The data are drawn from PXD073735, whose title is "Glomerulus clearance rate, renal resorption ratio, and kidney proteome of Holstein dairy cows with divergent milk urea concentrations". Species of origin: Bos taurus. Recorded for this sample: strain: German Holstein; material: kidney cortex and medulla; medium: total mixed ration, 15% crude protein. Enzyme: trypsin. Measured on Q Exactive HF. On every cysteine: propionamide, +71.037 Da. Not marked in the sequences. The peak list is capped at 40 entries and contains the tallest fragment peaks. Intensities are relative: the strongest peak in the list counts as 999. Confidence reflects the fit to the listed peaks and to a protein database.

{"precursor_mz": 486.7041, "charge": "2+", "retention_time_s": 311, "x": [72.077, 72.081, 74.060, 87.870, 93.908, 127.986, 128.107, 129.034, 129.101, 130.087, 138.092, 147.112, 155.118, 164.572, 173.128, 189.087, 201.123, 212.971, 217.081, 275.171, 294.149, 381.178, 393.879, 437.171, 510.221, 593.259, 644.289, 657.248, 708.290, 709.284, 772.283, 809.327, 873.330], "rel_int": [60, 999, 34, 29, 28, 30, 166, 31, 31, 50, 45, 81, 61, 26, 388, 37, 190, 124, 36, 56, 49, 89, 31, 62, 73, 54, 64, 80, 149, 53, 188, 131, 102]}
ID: VTDM[Oxidation]ESM[Oxidation]K
P(correct): 99%
Modifications: oxidation on M4 and oxidation on M7
Monoisotopic mass: 971.3940 Da
Precursor mass error: -0.3 ppm
Explained intensity: 72%
Bonds covered: 6 of 7
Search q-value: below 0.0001
Neutral mass: 971.394 Da
Fragment ions:
147.112  y1
294.149  y2
381.178  y3
510.221  y4
772.283  y6
873.330  y7
437.171  y7++
201.123  b2
129.101  y1-H2O
130.087  y1-NH3
593.259  y5-CH4SO
809.327  y7-CH4SO
173.128  a2
189.087  int(TD-CO)
217.081  int(TD)
72.081  immonium V
74.060  immonium T